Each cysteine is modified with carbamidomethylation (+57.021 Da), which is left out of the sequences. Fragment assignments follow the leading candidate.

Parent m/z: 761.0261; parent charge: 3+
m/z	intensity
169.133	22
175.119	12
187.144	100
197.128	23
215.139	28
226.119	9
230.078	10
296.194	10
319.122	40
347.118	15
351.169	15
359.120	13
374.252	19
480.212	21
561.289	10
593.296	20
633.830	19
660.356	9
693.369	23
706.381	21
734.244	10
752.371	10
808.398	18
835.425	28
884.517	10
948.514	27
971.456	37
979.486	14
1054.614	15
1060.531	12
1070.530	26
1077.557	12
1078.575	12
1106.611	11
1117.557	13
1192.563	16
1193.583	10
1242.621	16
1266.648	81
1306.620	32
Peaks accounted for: 374.252 = y3 | 693.369 = y6 | 808.398 = y7 | 971.456 = y8 | 1070.530 = y9 | 1266.648 = y11 | 633.830 = y11++ | 347.118 = b2 | 319.122 = a2 | 226.119 = GPA internal
Candidate: CWTDNGPALPVVYDFGDARK (fairly high)
Error: -3.0 ppm
Backbone bonds with an ion: 7 of 19
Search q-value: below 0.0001
Protein: Intelectin-1a (Itln1, O88310)
Residues whose order the peaks leave open: C1-W2, T3-L9, P10-V11, F15-D17, A18-K20
Probable second peptide in the scan: TLNDELEIIEGM[+15.9949]K, 2+, precursor 760.88. Ions: 215.139 = b2 | 351.169 = y3 | 480.212 = y4 | 593.296 = y5 | 706.381 = y6 | 835.425 = y7 | 948.514 = y8 | 1077.557 = y9 | 1306.620 = y11

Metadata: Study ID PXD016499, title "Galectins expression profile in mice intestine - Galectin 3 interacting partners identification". Source species: Mus musculus. Experimental condition: strain: C57BL/6; material: jejunum enterocytes. Digestion enzyme: trypsin. Fragmentation was carried out by HCD.